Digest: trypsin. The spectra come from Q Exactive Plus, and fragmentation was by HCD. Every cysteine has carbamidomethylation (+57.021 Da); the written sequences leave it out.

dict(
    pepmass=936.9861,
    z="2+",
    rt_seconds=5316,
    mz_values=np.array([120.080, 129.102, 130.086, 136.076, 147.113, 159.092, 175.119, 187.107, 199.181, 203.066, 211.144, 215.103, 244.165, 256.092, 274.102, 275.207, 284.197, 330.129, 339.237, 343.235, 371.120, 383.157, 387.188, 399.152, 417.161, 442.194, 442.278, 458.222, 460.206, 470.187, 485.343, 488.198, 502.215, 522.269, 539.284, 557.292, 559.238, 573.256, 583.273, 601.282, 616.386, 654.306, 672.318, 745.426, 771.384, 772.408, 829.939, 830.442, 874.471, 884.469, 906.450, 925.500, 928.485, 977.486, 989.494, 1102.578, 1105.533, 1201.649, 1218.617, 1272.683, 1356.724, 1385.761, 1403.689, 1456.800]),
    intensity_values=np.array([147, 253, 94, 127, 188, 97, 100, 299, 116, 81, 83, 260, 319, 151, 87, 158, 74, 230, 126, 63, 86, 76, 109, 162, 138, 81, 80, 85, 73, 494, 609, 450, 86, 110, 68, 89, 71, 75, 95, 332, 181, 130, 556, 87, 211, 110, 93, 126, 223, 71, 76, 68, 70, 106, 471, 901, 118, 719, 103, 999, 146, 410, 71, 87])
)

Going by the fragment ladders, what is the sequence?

The precursor has m/z 936.9861 and charge 2+, which gives a neutral mass of 1871.958 Da.

y series, reading in from the C-terminus, initial value water plus a proton (19.018):
y1 147.113: +128.095 = K
y2 275.207: +128.094 = K
y4 485.343: +210.136 = maybe L/I + P; order not shown
y5 616.386: +131.043 = M
y6 745.426: +129.040 = E
y7 874.471: +129.045 = E
y8 989.494: +115.023 = D
y9 1102.578: +113.084 = L/I
y10 1201.649: +99.071 = V
y11 1272.683: +71.034 = A
y12 1385.761: +113.078 = L/I
y13 1456.800: +71.039 = A
From the last y ion to the whole peptide (MH+): 416.16 = residues not identified by this step

In the b series, reading runs from the N-terminus and begins at a proton (1.007):
b2 215.103: +214.096 = maybe D + V; order not shown
b3 330.129: +115.026 = D
b4 417.161: +87.032 = S
b5 488.198: +71.037 = A
b6 601.282: +113.084 = L/I
b7 672.318: +71.036 = A
b8 771.384: +99.066 = V
b9 884.469: +113.085 = L/I

From these steps alone: <gap 214.096>DSALAVLDEEM<gap 210.136>KK. Read L as L or I.

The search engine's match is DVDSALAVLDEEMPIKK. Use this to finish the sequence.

The gap of 214.096 is DV, calculated 214.095.
The gap of 210.136 is PI, calculated 210.137.
The peptide's calculated mass is 1871.955 Da.

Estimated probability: 99%
Explained peaks: 129.102 (y1-H2O), 130.086 (y1-NH3), 147.113 (y1), 187.107 (a2), 203.066 (internal DS), 211.144 (internal PI), 215.103 (b2), 256.092 (internal DSA-H2O), 274.102 (internal DSA), 275.207 (y2), 284.197 (internal LAV), 330.129 (b3), 339.237 (internal PIK), 387.188 (internal DSAL), 399.152 (b4-H2O), 417.161 (b4), 460.206 (a5), 470.187 (b5-H2O), 485.343 (y4), 488.198 (b5), 583.273 (b6-H2O), 601.282 (b6), 616.386 (y5), 654.306 (b7-H2O), 672.318 (b7), 745.426 (y6), 771.384 (b8), 829.939 (y15++), 830.442 (y15++ isotope), 874.471 (y7), 884.469 (b9), 989.494 (y8), 1102.578 (y9), 1201.649 (y10), 1272.683 (y11), 1385.761 (y12), 1456.800 (y13)